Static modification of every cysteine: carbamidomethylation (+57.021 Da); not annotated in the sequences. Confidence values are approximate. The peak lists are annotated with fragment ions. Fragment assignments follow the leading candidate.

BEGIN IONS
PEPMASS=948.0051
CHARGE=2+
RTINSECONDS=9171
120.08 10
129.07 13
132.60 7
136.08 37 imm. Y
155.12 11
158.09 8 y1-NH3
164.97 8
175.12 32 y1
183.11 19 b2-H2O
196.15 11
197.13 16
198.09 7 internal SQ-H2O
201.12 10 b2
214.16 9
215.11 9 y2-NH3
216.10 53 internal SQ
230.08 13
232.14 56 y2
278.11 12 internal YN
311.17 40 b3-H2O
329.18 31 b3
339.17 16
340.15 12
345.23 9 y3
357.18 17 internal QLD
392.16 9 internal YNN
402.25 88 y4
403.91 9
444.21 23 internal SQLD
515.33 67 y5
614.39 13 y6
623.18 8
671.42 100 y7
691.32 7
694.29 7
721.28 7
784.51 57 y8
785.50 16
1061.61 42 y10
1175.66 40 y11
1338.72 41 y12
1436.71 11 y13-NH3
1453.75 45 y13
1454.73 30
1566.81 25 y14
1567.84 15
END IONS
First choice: ISQLDYNNYLGVIGIGR
P(correct): 99%
Precursor mass error: +0.4 ppm; Bond coverage: 14 of 16; Protein's organism: Proteus mirabilis; Neutral mass: 1893.996 Da; Specificity: one end was not made by the enzyme

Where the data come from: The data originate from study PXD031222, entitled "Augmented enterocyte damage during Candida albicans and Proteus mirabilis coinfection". Organisms in this study: Candida albicans and Proteus mirabilis HI4320. Experimental condition: strain: HI4320; medium: KBM cell culture medium; treatment: none (unconditioned medium); time: 5 h. Enzyme: trypsin. Spectrometer: Q Exactive HF.